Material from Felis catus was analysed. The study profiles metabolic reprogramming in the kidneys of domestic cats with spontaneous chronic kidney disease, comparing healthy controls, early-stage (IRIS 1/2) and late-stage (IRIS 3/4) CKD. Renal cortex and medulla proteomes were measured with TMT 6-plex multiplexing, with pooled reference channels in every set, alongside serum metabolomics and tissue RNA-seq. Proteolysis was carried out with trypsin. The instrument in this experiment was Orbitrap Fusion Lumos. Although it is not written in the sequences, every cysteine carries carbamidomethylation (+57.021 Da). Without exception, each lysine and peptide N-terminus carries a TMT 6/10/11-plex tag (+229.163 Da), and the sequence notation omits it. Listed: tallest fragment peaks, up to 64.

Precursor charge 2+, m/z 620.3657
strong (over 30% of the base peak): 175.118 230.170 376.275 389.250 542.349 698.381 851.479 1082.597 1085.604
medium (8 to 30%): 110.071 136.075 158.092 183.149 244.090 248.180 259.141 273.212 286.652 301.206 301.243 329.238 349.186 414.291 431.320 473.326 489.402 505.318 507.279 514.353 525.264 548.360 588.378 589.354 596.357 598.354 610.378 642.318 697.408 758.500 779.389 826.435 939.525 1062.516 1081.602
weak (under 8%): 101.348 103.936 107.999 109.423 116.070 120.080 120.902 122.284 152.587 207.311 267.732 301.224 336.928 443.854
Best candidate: ALQPPDLTR
ID confidence: 0.98
Modified residues: only the fixed ones
Mass error: -1.4 ppm
Share of listed intensity explained: 45%
Backbone bonds with an ion: 5 of 8
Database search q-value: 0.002
From protein: HscB mitochondrial iron-sulfur cluster cochaperone (HSCB, A0ABI8AIU2)
Protein's organism: Felis catus
Measured neutral mass: 1238.717 Da
Stretches of unproven order: P4-D6, L7-T8
Peak identities: 230.170 -> cleaved tag; 542.349 -> b3; 851.479 -> b6; 389.250 -> y3; 175.118 -> y1; 698.381 -> y6; 301.206 -> b1; 414.291 -> b2; 939.525 -> y8; 514.353 -> a3; 259.141 -> y2-NH3; 273.212 -> a1; 158.092 -> y1-NH3; 826.435 -> y7